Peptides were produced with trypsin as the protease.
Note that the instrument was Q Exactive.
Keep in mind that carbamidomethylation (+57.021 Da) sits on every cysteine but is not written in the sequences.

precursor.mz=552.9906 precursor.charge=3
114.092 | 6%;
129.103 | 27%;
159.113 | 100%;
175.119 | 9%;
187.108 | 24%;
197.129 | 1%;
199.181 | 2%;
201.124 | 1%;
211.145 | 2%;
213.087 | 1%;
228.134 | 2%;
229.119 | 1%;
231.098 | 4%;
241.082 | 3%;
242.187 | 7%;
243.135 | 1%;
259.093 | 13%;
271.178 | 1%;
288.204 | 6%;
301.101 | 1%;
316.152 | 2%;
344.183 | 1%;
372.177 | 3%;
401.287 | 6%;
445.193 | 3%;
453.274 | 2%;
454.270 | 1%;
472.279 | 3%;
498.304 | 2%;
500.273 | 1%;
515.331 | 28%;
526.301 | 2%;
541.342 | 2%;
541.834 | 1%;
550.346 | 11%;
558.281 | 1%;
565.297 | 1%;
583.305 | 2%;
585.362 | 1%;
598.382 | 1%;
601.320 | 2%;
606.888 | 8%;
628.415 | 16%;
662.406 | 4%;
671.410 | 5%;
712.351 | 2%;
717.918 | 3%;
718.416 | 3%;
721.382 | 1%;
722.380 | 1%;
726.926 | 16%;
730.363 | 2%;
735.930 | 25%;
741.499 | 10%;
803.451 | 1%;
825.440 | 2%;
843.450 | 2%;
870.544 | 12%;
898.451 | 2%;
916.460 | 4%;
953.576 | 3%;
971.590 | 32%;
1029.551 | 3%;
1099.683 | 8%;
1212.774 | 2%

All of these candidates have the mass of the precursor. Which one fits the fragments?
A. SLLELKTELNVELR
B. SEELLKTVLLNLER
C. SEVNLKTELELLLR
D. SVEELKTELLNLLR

D, which is SVEELKTELLNLLR.

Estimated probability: 0.99
What each peak is:
m/z 175.119: y1+
m/z 288.204: y2+
m/z 401.287: y3+
m/z 515.331: y4+
m/z 628.415: y5+
m/z 741.499: y6+
m/z 870.544: y7+
m/z 971.590: y8+
m/z 1099.683: y9+
m/z 550.346: y9++
m/z 1212.774: y10+
m/z 606.888: y10++
m/z 671.410: y11++
m/z 735.930: y12++
m/z 187.108: b2+
m/z 316.152: b3+
m/z 445.193: b4+
m/z 558.281: b5+
m/z 916.460: b8+
m/z 1029.551: b9+
m/z 271.178: y2-NH3+
m/z 498.304: y4-NH3+
m/z 953.576: y8-H2O+
m/z 541.342: y9-H2O++
m/z 541.834: y9-NH3++
m/z 662.406: y11-H2O++
m/z 726.926: y12-H2O++
m/z 898.451: b8-H2O+
m/z 159.113: a2+
m/z 201.124: int. VE-CO
m/z 213.087: int. TE-H2O
m/z 228.134: int. LN
m/z 229.119: int. VE
m/z 231.098: int. TE
m/z 241.082: int. EE-H2O
m/z 242.187: int. LK
m/z 243.135: int. EL
m/z 259.093: int. EE
m/z 344.183: int. TEL
m/z 372.177: int. EEL
m/z 472.279: int. ELKT
m/z 500.273: int. EELK